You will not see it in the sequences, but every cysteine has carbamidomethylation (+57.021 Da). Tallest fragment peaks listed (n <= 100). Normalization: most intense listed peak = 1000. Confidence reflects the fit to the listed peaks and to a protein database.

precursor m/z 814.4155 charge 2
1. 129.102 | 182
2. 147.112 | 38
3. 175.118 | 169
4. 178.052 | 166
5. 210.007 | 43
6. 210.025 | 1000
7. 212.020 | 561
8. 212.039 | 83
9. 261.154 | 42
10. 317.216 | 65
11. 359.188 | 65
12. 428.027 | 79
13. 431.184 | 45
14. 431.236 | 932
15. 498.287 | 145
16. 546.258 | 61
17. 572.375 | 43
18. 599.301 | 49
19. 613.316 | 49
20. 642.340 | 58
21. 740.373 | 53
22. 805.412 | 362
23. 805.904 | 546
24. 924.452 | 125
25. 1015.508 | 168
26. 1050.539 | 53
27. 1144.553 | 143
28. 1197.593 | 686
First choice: MPVREGAEIVDAQGR, 90%
Mods: none; Formula: C67H114N22O23S; Calculated monoisotopic mass: 1626.8148 Da; Bonds covered: 5 of 14; Protein: aminomethyltransferase (gcvT2, Q9I140); Taxon: Pseudomonas aeruginosa; Order not shown by the fragments: M1-R4, G6-V10, A12-G14
Fragment assignments: 175.118: y1, 431.236: y4, 546.258: y5, 599.301: b11(2+), 613.316: b5, 740.373: y14-NH3(2+), 805.412: precursor-H2O(2+), 805.904: precursor-NH3(2+), 1015.508: y10, 1144.553: y11, 1197.593: b11

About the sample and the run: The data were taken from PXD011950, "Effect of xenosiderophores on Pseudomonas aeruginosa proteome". Organism(s): Pseudomonas aeruginosa PAO1. Recorded for this sample: strain: PAO1; material: cell lysate; medium: iron-starvation medium. Digestion of the proteins employed trypsin. Acquisition instrument: Q Exactive.